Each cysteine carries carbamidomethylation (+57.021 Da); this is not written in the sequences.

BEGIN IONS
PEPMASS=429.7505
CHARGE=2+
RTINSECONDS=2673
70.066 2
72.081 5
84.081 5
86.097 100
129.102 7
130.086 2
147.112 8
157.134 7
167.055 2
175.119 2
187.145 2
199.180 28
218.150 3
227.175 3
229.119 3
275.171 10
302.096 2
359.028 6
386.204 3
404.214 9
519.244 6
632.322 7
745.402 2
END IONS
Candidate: LLIDEGAK
ID confidence: 0.99
Calculated monoisotopic mass: 857.4858 Da
Precursor mass error: +0.7 ppm
Bond coverage: 7 of 7
Observed mass: 857.486 Da
Identified fragments:
84.08: Imm-K-17
86.10: Imm-L/I
129.10: y1-18
130.09: y1-17
147.11: y1
199.18: a2
218.15: y2
227.18: b2
229.12: int ID
275.17: y3
302.10: int DEG
386.20: y4-18
404.21: y4
519.24: y5
632.32: y6
745.40: y7

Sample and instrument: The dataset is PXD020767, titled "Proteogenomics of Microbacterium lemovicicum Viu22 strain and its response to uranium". Biological source: Microbacterium sp. LEw-1055. The sample: strain: Viu22. The sample was digested using trypsin. Run on Q Exactive HF.